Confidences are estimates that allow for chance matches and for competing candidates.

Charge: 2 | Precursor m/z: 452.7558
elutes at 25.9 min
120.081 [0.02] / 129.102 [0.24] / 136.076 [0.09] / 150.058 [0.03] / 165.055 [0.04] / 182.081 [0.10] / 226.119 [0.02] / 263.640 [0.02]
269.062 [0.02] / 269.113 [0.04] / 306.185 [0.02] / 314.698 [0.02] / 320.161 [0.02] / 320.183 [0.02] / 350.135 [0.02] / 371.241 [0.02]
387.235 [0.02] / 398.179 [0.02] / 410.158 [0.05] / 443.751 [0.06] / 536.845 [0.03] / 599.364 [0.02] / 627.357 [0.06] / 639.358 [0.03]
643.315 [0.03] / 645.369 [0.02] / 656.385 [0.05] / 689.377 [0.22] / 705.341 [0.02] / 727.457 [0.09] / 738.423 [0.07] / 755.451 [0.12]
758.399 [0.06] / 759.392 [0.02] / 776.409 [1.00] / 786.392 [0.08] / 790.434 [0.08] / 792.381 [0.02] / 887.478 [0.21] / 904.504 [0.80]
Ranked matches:
1. KSGNRIVM: 99%
Mods: none | Molecular formula: C37H69N13O11S | Monoisotopic mass: 903.4960 Da | Mass error: +1.1 ppm | Intensity explained: 66% | Backbone bonds with an ion: 4 of 7 | Source protein: Kinesin-like protein KIF1C (KIF1C, O43896) | Protein's organism: Homo sapiens
Peak annotations:
- y1, 150.058
- y6, 689.377
- y7, 776.409
- b6, 656.385
- b7, 755.451
- y7-18, 758.399
- b5-17(2+), 263.640
- b6-17, 639.358
- b6-17(2+), 320.183
- b7-17, 738.423
- a7, 727.457
- precursor-18(2+), 443.751
- precursor, 904.504

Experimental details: Sample: Homo sapiens. Recorded for this sample: material: primary tumor tissue (colon); clinical group: colorectal adenocarcinoma; extract: HLA class I peptides (W6/32 immunoprecipitation). The experiment did not involve protease digestion of the sample. The peptides were measured on Orbitrap Ascend.